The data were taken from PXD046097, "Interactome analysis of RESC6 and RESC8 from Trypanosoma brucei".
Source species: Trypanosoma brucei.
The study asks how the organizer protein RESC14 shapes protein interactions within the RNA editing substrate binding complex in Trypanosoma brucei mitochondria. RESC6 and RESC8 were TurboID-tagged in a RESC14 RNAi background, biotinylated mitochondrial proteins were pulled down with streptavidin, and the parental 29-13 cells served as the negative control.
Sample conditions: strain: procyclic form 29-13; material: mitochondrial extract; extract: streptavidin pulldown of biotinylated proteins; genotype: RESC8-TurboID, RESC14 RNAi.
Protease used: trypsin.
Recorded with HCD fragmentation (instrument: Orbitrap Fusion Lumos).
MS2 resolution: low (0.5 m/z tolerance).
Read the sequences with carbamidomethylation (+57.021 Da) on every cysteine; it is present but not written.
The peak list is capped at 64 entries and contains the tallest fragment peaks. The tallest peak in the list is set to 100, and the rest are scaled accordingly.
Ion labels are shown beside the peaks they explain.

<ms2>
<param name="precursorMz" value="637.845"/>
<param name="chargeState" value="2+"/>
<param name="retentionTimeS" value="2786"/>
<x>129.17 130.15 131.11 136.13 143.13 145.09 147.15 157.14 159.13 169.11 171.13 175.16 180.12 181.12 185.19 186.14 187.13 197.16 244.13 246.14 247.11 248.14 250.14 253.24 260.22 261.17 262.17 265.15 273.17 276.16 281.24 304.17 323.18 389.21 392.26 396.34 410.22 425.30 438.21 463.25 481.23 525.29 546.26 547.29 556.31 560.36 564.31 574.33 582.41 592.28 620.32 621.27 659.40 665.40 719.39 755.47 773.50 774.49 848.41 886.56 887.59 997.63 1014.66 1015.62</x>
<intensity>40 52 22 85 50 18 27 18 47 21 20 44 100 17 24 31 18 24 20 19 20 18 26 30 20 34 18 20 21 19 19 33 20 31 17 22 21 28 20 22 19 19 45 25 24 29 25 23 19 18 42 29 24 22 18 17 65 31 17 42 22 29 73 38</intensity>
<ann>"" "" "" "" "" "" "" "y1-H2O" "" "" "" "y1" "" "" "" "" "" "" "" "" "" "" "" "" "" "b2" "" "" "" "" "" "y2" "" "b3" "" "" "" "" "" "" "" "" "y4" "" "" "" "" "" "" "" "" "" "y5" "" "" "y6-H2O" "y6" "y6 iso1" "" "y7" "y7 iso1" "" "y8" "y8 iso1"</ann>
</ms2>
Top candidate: LM[Oxidation]QINIIEER (confident, 99%)
PTMs: oxidation on M2; Explained intensity: 28%; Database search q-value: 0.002; Species: Trypanosoma brucei; Stretches of unproven order: L1-M2, I7-E8